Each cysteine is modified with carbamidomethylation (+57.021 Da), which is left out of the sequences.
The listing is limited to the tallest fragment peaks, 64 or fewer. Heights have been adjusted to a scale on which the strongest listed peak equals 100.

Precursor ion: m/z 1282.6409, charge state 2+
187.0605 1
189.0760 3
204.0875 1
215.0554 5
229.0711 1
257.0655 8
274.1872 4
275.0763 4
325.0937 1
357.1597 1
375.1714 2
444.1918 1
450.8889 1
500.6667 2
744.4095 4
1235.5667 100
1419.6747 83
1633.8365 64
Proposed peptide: ITCISPTSATIALGSEMSGGIQDVR
Est. probability: 0.90
Runners-up: none
Cleavages seen: 6 of 24 | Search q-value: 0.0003 | Observed mass: 2563.267 Da | Stretches of unproven order: I1-C3, I4-A9, T10-I11, A12-L13, G14-S18, G19-D23, V24-R25
Annotation: 1235.5667 y12; 1419.6747 y14; 1633.8365 y16; 744.4095 y7; 274.1872 y2; 375.1714 b3; 357.1597 b3-H2O

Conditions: Enzyme: trypsin. MS instrument: Q Exactive.